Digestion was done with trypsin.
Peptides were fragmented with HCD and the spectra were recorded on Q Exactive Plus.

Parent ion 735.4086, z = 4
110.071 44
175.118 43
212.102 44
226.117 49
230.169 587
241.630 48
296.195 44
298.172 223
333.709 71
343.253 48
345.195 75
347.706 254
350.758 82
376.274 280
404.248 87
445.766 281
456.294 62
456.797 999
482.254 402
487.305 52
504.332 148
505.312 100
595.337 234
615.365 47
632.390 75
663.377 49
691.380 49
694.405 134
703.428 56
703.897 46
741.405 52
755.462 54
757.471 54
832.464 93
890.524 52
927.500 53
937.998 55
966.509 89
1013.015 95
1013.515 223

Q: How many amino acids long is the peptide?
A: It has 20 residues.

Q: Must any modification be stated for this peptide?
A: Yes, it has a TMT 6/10/11-plex tag on the N-terminus, a TMT 6/10/11-plex tag on K11 and a TMT 6/10/11-plex tag on K20.

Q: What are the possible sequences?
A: [TMT6plex]-DHIVLTVGPDK[TMT6plex]NPFDEAQQK[TMT6plex] (99%)

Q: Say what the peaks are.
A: Imm-H at 110.071 | internal-NP at 212.102 | tag ion at 230.169 | b2²⁺ at 241.630 | b3²⁺ at 298.172 | b1 at 345.195 | b4²⁺ at 347.706 | y1 at 376.274 | b5²⁺ at 404.248 | b6-H2O²⁺ at 445.766 | b2 at 482.254 | y2-NH3 at 487.305 | y2 at 504.332 | b3 at 595.337 | y3-NH3 at 615.365 | y3 at 632.390 | b4 at 694.405 | y4 at 703.428 | y5 at 832.464 | b6-H2O at 890.524 | y12²⁺ at 937.998 | y13²⁺ at 966.509

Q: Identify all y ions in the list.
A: y1, y2, y3, y4, y5, y12 and y13.

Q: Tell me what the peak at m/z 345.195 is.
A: m/z 345.195, ion b1, the first residue (D), charge 1+.